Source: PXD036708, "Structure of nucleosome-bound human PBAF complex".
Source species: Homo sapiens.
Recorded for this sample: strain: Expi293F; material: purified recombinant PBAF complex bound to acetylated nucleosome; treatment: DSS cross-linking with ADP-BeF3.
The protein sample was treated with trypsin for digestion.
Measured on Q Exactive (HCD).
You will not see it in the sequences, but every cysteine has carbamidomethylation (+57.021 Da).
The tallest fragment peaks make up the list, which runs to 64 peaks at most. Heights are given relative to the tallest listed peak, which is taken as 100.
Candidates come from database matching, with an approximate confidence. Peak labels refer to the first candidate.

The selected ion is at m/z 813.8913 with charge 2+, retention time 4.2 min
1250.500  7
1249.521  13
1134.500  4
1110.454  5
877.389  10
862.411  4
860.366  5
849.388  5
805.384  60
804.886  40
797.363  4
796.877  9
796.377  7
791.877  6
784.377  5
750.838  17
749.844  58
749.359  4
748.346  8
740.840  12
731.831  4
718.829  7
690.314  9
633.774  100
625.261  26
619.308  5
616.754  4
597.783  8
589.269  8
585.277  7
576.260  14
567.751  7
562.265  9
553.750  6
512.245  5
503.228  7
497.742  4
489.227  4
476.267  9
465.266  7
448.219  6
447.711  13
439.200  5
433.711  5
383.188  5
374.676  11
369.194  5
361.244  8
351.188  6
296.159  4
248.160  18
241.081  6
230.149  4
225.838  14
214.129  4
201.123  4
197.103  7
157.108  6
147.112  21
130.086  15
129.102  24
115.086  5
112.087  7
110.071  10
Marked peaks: {"147.112": "y1", "248.160": "y2", "361.244": "y3", "476.267": "y4", "862.411": "y7", "214.129": "b2", "351.188": "b3", "383.188": "b6++", "447.711": "b7++", "576.260": "b9++", "633.774": "b10++", "690.314": "b11++", "740.840": "b12++", "129.102": "y1-H2O", "130.086": "y1-NH3", "230.149": "y2-H2O", "197.103": "b2-NH3", "619.308": "b5-NH3", "748.346": "b6-NH3", "374.676": "b6-NH3++", "877.389": "b7-NH3", "439.200": "b7-NH3++", "503.228": "b8-NH3++", "567.751": "b9-NH3++", "1249.521": "b10-NH3", "625.261": "b10-NH3++", "731.831": "b12-H2O++", "804.886": "p-H2O++", "805.384": "p-NH3++", "110.071": "H immonium", "112.087": "R-NH3 immonium"}
Candidate peptides:
* RGHREEEQEDLTK [firm, 99%]
Calculated monoisotopic mass: 1625.7758 Da | Intensity explained: 65% | Bonds covered: 8 of 12 | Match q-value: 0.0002 | Protein match: SWI/SNF complex subunit SMARCC2 (SMARCC2, Q8TAQ2) | Location: 329-341 | Taxon: Homo sapiens | Precursor neutral mass: 1625.768 Da